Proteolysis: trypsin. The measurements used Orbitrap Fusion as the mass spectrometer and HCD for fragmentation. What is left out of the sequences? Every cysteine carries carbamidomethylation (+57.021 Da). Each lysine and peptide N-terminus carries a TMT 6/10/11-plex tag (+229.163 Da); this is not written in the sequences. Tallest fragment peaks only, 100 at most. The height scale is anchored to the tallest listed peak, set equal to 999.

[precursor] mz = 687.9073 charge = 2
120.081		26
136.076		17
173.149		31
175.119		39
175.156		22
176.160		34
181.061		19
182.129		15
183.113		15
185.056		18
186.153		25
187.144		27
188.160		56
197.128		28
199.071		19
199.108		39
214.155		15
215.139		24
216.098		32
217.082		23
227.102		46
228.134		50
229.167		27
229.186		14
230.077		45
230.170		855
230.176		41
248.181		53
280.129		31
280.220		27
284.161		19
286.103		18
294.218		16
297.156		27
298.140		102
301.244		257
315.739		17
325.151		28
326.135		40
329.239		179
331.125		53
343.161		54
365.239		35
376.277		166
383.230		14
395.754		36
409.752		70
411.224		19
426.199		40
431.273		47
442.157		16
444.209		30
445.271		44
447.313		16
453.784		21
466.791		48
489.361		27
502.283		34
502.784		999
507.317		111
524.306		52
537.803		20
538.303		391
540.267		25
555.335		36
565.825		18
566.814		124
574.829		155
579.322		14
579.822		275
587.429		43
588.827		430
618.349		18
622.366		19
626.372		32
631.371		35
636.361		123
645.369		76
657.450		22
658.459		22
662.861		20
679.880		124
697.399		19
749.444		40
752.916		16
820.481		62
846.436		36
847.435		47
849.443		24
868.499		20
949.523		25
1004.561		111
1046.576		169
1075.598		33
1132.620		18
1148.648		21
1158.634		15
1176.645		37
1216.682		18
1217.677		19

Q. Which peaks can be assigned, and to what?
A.
* 230.170 = intact tag
* 301.244 = a1
* 329.239 = b1
* 1046.576 = y7
* 376.277 = y1
* 636.361 = y3
* 507.317 = y2
* 820.481 = y5
* 749.444 = y4
* 555.335 = b3
* 626.372 = b4
* 949.523 = y6
* 868.499 = b6
* 618.349 = y3-H2O

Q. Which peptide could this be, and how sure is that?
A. {"VPEALEMK": "near certain, 99%"}

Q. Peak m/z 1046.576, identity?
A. m/z 1046.576 = y7; the last 7 residues (PEALEMK), charge 1+.

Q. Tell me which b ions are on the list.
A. b1, b3, b4 and b6.

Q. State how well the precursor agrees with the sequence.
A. Calculated m/z: 687.9070; error: +0.5 ppm.

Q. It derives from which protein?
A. Gamma-aminobutyric acid receptor subunit alpha-3 (Gabra3, P20236), residues 374 to 381.